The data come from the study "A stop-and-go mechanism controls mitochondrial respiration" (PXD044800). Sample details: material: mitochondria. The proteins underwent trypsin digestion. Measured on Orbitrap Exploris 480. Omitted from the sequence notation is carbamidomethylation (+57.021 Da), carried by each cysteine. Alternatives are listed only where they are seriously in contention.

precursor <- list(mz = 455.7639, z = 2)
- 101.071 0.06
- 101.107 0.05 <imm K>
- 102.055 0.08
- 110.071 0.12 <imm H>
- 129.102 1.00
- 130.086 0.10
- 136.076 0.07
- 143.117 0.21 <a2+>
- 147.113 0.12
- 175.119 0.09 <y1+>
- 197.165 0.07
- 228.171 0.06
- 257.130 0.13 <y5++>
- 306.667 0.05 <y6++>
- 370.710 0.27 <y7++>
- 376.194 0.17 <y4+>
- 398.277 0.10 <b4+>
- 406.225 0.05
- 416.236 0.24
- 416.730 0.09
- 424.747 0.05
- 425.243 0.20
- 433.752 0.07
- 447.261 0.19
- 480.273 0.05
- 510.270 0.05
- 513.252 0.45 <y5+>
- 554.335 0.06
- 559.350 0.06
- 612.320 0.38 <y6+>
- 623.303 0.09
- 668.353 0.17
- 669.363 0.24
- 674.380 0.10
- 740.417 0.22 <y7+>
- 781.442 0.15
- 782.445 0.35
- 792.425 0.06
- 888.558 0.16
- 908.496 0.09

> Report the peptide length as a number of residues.
Residue count: 9.

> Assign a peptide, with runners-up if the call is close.
  AVKVHGGSR 0.99

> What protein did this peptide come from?
Cytochrome b-c1 complex subunit 2, mitochondrial (QCR2, P07257), residues 32 to 40.

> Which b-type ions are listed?
b4.

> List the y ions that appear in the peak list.
y1, y4, y5, y6 and y7.